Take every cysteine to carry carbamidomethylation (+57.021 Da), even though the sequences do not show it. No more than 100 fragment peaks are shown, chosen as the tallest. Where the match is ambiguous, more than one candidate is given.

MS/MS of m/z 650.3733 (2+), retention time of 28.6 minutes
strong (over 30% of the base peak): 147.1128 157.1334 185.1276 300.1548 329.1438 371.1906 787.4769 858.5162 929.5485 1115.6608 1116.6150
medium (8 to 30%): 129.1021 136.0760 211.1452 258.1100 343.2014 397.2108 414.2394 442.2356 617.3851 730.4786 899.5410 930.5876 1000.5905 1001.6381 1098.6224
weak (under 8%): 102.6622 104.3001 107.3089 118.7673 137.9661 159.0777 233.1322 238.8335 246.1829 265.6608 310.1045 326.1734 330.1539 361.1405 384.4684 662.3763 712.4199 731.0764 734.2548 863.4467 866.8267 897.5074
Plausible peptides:
1. ALDAAAGITRNVK (99%)
Theoretical neutral mass: 1298.7306 Da
Matched intensity: 65%
Precursor neutral mass: 1298.732 Da
Annotated peaks: 858.5162 [y8], 300.1548 [b3], 157.1334 [a2], 787.4769 [y7], 929.5485 [y9], 185.1276 [b2], 371.1906 [b4], 147.1128 [y1], 329.1438 [int DAAA], 1000.5905 [y10], 442.2356 [b5], 617.3851 [y5], 129.1021 [y1-H2O], 258.1100 [int DAA], 343.2014 [y3-NH3], 246.1829 [y2]

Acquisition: The sample originates from Homo sapiens. These are HCD spectra.